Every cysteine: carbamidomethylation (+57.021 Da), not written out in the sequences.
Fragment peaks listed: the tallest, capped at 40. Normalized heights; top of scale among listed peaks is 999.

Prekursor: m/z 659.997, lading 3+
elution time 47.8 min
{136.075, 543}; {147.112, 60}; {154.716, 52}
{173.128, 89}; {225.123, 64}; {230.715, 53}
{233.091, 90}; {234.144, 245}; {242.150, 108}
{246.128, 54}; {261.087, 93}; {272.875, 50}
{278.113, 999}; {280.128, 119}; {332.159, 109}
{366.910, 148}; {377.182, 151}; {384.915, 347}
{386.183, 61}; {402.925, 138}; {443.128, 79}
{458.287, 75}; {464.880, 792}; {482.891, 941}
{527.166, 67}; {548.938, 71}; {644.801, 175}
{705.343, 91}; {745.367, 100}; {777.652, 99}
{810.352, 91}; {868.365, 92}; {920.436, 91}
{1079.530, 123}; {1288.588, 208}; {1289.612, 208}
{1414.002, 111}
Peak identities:
147.112,y1+
234.144,y2+
705.343,y6+
1288.588,y11+
644.801,y11++
278.113,b2+
377.182,b3+
261.087,b2-NH3+
136.075,immonium Y
Candidate sequences:
1) YNVISLPDNEKIQDDSK, probability 90%
PTMs: none
Theoretical neutral mass: 1976.9691 Da
Intensity explained: 37%
Bonds covered: 6 of 16
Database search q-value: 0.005
From protein: BDBT FKBP like N-terminal domain-containing protein (GSPATT00002579001, A0DQ62)
Protein's organism: Paramecium tetraurelia
Observed mass: 1976.969 Da

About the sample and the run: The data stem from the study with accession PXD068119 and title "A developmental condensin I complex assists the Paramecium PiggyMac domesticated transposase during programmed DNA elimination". The sample originates from Paramecium tetraurelia. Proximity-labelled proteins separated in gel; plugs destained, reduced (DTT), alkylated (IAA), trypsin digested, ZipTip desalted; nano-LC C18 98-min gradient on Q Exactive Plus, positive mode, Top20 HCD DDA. Proteolysis was carried out with trypsin.